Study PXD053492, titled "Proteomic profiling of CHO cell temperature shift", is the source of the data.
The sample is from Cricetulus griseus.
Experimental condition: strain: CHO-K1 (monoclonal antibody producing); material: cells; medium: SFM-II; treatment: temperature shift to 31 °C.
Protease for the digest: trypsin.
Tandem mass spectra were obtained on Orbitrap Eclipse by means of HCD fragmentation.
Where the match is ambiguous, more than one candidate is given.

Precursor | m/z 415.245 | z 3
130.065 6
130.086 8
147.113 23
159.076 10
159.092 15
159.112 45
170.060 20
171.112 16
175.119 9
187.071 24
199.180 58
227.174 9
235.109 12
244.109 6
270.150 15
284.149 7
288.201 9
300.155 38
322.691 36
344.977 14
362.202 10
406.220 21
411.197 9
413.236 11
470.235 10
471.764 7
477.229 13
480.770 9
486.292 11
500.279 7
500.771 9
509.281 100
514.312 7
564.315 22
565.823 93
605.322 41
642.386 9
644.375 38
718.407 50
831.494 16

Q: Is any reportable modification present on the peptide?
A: None to report.

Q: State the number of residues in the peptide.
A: 11 residues.

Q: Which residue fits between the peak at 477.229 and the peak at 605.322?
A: Between the peaks lies a gap of 128.093, matching lysine (K), for which the residue mass is 128.095.

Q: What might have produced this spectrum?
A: LLGELLKDNTK, 99%

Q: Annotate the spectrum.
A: y1-17 (130.09), y1 (147.11), GE-28 internal (159.08), LG internal (171.11), GE internal (187.07), a2 (199.18), b2 (227.17), LGE internal (300.16), y3 (362.20), b4 (413.24), y8-18(2+) (471.76), y4 (477.23), y8(2+) (480.77), y9-18(2+) (500.28), y9-17(2+) (500.77), y9(2+) (509.28), y10(2+) (565.82), y5 (605.32), y6 (718.41), y7 (831.49)

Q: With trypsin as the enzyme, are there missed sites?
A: 1 (after K7).

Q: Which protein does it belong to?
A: Transaldolase (TALDO1, Q8VI73), residues 259 to 269 (shared; other genes: 3).

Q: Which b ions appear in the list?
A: b2 and b4.

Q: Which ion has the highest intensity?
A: At m/z 509.281 the ion is y9(2+), which denotes the last 9 residues (GELLKDNTK), charge 2+.